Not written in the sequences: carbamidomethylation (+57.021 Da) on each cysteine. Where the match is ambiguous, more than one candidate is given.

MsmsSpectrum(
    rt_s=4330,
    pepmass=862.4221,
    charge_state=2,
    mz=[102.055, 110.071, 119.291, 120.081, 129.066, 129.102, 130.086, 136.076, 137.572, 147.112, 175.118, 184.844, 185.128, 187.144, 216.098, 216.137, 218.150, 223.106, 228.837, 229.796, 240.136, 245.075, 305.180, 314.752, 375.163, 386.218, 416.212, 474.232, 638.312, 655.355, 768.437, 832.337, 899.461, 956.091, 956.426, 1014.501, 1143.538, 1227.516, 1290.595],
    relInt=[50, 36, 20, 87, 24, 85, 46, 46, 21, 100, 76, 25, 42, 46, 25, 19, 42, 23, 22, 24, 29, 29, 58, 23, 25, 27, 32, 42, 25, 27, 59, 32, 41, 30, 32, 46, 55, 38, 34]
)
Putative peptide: RGEAQLLMN[Deamidated]EFESAK (prob. 0.99)
Formula: C73H118N20O26S
Calculated mass: 1722.8247 Da
Mass error: +2.9 ppm
Share of listed intensity explained: 51%
Bond coverage: 9 of 14
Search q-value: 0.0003
Protein match: Peptidyl-prolyl cis-trans isomerase FKBP5 (FKBP5, Q13451)
Protein positions: 357-371
Species: Homo sapiens
Residues whose order the peaks leave open: R1-L6
Fragment ions: {"147.112": "y1", "120.081": "immonium F", "129.102": "y1-H2O", "768.437": "b7", "305.180": "y3", "1143.538": "b10", "102.055": "immonium E", "130.086": "y1-NH3", "1014.501": "b9", "218.150": "y2", "899.461": "b8", "1290.595": "b11", "416.212": "y4-H2O", "245.075": "internal N[Deamidated]E", "655.355": "b6"}

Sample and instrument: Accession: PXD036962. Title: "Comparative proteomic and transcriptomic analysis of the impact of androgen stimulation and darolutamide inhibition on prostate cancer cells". The biological material was derived from Homo sapiens. Sample details: strain: VCaP; material: prostate cancer cell line. Protease used: trypsin. Spectra were acquired by HCD fragmentation; the instrument was Q Exactive Plus.